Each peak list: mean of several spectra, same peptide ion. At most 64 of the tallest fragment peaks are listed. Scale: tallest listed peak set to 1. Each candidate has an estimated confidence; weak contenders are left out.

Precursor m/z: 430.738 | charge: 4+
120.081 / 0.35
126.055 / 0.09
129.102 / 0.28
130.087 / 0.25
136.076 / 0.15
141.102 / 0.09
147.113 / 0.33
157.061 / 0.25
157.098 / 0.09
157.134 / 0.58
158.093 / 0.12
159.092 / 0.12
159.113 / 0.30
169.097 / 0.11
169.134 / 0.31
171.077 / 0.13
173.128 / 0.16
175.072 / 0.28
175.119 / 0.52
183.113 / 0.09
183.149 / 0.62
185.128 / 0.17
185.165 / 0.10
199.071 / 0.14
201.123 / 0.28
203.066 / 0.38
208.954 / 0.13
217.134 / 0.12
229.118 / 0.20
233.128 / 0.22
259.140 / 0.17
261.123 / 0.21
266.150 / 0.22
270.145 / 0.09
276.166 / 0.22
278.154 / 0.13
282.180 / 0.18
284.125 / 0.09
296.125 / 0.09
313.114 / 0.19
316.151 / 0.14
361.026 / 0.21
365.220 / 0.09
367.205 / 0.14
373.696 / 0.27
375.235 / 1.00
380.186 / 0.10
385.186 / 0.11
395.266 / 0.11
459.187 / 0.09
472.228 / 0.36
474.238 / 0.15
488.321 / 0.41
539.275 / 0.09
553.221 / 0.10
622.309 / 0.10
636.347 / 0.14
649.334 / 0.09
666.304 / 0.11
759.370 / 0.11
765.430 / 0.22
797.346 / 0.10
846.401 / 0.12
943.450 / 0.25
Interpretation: ALPLPVSVPSHC[Carbamidomethyl]ALMK 99%
Chemical formula: C77H130N20O20S2
Calculated monoisotopic mass: 1718.9212 Da
Matched intensity: 26%
Protein's organism: Escherichia coli
Stretches of unproven order: A1-L2, P5-V8, C12-L14
Identified fragments:
| m/z | ion |
|---|---|
| 147.113 | y1 |
| 278.154 | y2 |
| 622.309 | y5 |
| 759.370 | y6 |
| 380.186 | y6^2 |
| 846.401 | y7 |
| 943.450 | y8 |
| 472.228 | y8^2 |
| 185.128 | b2 |
| 282.180 | b3 |
| 395.266 | b4 |
| 129.102 | y1-18 |
| 130.087 | y1-17 |
| 261.123 | y2-17 |
| 157.134 | a2 |
| 553.221 | internal PSHC[Carbamidomethyl]A |
| 666.304 | internal PSHC[Carbamidomethyl]AL |

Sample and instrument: The biological source of the sample is Escherichia coli. Fragment ions were generated by HCD.